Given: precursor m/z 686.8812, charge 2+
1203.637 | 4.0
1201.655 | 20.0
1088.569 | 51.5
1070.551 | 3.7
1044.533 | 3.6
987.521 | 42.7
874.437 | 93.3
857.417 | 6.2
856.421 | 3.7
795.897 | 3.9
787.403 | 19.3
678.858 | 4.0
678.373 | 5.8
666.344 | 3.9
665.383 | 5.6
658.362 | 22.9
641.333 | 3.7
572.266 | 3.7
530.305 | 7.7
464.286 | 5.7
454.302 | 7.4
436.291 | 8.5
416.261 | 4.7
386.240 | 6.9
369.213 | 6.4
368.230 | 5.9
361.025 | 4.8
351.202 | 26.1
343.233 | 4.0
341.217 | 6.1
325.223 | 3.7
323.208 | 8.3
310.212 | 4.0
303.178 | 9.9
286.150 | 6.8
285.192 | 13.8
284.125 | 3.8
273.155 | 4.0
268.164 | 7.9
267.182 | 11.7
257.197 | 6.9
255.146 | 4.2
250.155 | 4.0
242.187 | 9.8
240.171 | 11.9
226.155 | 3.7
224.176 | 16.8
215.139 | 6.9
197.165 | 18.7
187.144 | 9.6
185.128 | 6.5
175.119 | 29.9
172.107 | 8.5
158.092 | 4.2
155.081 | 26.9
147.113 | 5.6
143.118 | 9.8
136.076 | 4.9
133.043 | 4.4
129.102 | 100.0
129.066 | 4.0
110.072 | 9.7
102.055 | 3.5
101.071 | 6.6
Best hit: (+43.01)-KLTISEQNIQR
Certainty: 0.99
Formula: C57H101N19O20; Monoisotopic mass: 1371.7470 Da; Error: +0.6 ppm; Share of listed intensity explained: 55%; Order taken from the database: none
Matched peaks:
  101.071 immonium Q
  102.055 immonium E
  158.092 y1-NH3+
  172.107 b1+
  175.119 y1+
  187.144 LT-CO internal
  215.139 LT internal
  257.197 a2+
  267.182 b2-H2O+
  268.164 b2-NH3+
  285.192 b2+
  286.150 y2-NH3+
  303.178 y2+
  368.230 b3-H2O+
  369.213 b3-NH3+
  386.240 b3+
  416.261 y3+
  530.305 y4+
  641.333 y5-NH3+
  658.362 y5+
  678.373 p-NH3++
  787.403 y6+
  856.421 y7-H2O+
  857.417 y7-NH3+
  874.437 y7+
  987.521 y8+
  1070.551 y9-H2O+
  1088.569 y9+
  1201.655 y10+

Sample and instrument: The sample was taken from Homo sapiens. The protein sample was treated with trypsin for digestion. Fragmented by HCD.